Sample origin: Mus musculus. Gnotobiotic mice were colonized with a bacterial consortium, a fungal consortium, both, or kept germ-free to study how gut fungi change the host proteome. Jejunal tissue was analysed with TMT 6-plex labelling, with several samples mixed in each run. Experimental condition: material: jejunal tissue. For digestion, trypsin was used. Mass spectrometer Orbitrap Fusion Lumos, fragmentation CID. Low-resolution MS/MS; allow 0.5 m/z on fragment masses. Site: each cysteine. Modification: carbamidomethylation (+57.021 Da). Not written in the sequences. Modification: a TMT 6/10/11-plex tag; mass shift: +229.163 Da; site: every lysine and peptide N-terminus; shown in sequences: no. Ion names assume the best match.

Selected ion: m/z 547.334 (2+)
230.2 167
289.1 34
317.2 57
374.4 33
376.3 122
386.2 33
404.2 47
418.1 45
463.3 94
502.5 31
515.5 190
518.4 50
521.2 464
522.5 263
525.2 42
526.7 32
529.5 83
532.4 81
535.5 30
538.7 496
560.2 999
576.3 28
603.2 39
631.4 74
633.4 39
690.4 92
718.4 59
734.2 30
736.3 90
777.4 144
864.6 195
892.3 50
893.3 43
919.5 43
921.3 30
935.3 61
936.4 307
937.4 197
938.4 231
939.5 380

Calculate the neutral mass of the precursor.
Using (m/z − 1.00728) × 2, the mass is 1092.653 Da.

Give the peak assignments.
463.3 y2 | 576.3 y3 | 633.4 y4 | 690.4 y5 | 777.4 y6 | 317.2 b1 | 404.2 b2 | 518.4 b4 | 631.4 b5 | 718.4 b6 | 386.2 b2-H2O | 289.1 a1 | 376.3 y1 or a2 | 538.7 p-H2O++

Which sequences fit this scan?
* SSGGLSK (confidence 0.99)

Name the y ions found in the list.
y2, y3, y4, y5 and y6.

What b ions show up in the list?
b1, b2, b4, b5 and b6.

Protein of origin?
Stress-70 protein, mitochondrial (Hspa9, P38647), residues 549 to 555 (shared; other genes: 1).

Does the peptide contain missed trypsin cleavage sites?
The peptide contains none.